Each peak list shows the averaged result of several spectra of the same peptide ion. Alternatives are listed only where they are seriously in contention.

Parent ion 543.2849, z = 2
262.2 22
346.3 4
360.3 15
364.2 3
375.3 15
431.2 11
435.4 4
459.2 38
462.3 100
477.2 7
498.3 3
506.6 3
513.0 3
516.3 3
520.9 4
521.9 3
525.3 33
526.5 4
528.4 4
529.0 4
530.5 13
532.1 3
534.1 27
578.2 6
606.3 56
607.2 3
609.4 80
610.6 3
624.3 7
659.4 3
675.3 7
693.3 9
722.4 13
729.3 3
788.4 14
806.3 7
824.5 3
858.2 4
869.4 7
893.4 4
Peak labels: {"262.2": "y2", "375.3": "y3", "462.3": "y4", "609.4": "y5", "722.4": "y6", "435.4": "y7++", "364.2": "b3", "477.2": "b4", "624.3": "b5", "824.5": "b7", "346.3": "b3-H2O", "459.2": "b4-H2O", "606.3": "b5-H2O", "693.3": "b6-H2O", "893.4": "b8-H2O", "534.1": "prec-H2O++", "607.2": "b5-H2O iso1", "610.6": "y5 iso1"}
Matches:
#1 ESFLFSLSR (prob. 99%)
Mods: none | Monoisotopic mass: 1084.5553 Da | Share of listed intensity explained: 72% | Protein match: Ribosome biogenesis regulatory protein homolog (SPBC29A3.16, O59678) | Residues: 37-45

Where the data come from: The biological material was derived from Schizosaccharomyces pombe. The peptide ions were fragmented by CID. MS2 resolution: low (0.5 m/z tolerance).